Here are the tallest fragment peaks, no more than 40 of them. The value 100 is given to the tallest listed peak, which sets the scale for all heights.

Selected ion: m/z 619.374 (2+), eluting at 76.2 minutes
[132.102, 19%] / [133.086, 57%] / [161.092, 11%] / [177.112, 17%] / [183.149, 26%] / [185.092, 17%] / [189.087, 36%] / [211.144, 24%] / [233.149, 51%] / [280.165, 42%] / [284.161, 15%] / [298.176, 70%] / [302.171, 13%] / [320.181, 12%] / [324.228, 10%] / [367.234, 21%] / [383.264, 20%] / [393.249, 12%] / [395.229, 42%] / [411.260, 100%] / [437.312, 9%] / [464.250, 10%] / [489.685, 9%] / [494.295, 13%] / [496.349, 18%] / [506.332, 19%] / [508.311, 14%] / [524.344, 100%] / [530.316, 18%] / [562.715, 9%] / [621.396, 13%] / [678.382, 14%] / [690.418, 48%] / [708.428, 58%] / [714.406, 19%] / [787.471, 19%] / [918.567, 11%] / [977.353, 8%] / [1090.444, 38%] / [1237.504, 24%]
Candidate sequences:
1) SPILLPSPISTL (confidence 99%)
Modifications: none; Chemical formula: C58H100N12O17; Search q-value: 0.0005; Order not fixed by the main ion series: S1-P2, P8-I9
Assigned peaks: y1 = 132.102, ST-28 internal = 161.092, PI-28 internal = 183.149, b2 = 185.092, ST internal = 189.087, PI internal = 211.144, y2 = 233.149, b3-18 = 280.165, b3 = 298.176, y3-18 = 302.171, y3 = 320.181, PIL internal = 324.228, a4 = 383.264, b4-18 = 393.249, LPSP internal = 395.229, b4 = 411.260, PILL internal = 437.312, a5 = 496.349, b5-18 = 506.332, b5 = 524.344, y5 = 530.316, b6 = 621.396, b7-18 = 690.418, b7 = 708.428, y7 = 714.406, b8-18 = 787.471, b9 = 918.567

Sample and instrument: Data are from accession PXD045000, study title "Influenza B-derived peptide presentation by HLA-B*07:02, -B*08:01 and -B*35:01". This one is from Homo sapiens. Conditions of this sample: strain: C1R.B*07:02; material: B-lymphoblastoid cells; genotype: transfected with HLA-B*07:02; treatment: uninfected; extract: HLA class I peptides immunopurified with W6/32 antibody; fraction: pool 7. Take into account that no protease digestion was applied to these peptides. The mass spectrometer was Q Exactive.